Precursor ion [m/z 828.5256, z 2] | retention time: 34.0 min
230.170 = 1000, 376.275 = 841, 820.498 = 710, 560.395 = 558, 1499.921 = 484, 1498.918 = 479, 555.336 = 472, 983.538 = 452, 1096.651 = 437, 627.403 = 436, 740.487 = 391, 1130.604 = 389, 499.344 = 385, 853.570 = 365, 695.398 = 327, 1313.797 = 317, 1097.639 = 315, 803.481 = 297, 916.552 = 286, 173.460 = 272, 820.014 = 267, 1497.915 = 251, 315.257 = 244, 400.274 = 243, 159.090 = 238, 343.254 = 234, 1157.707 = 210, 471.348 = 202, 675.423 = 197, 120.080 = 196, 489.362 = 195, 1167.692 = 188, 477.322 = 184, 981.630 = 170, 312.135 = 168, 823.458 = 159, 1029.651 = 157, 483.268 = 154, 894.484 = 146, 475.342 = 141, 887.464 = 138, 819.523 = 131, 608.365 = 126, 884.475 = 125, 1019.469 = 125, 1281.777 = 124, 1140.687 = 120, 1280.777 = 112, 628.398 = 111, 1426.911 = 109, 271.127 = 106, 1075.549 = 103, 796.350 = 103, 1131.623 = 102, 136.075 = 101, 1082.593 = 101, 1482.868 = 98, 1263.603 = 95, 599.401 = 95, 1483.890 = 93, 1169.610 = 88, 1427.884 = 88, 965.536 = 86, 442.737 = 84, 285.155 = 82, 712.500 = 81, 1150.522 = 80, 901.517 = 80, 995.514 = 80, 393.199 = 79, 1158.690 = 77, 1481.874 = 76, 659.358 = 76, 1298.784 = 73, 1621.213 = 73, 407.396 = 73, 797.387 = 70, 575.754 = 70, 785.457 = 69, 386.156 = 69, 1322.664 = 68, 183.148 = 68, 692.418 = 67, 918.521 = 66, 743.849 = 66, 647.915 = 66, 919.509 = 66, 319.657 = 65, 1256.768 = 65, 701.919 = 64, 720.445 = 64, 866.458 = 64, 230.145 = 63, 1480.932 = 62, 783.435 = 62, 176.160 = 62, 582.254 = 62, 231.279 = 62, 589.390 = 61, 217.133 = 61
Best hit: (tmt)-IGVQIIQN(deam)ALK(tmt)
Certainty: 99%
Modified residues: a TMT 6/10/11-plex tag on the N-terminus, deamidation on N8 and a TMT 6/10/11-plex tag on K11
Monoisotopic mass: 1655.0387 Da
Bond coverage: 10 of 10
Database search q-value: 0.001
Measured neutral mass: 1655.037 Da
Residues whose order the peaks leave open: none
Peak identities: intact tag 230.17, y1 376.28, y3 560.40, b8 1096.65, b4 627.40, b5 740.49, b3 499.34, b6 853.57, y10 1313.80, y5 803.48, p-NH3²⁺ 820.01, a1 315.26, b2 400.27, b1 343.25, y8 1157.71, a3 471.35, y4 675.42, y2 489.36, b9 1167.69, b7 981.63, y7 1029.65, p-H2O²⁺ 819.52, b10+i 1281.78, y8-NH3 1140.69, b10 1280.78, int. GVQ 285.16, y9 1256.77

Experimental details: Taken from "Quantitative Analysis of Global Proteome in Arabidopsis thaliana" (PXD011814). Sample organism: Arabidopsis thaliana. Conditions of this sample: material: seedling. Enzyme used for proteolysis: trypsin. MS instrument: Q Exactive | fragmentation: HCD.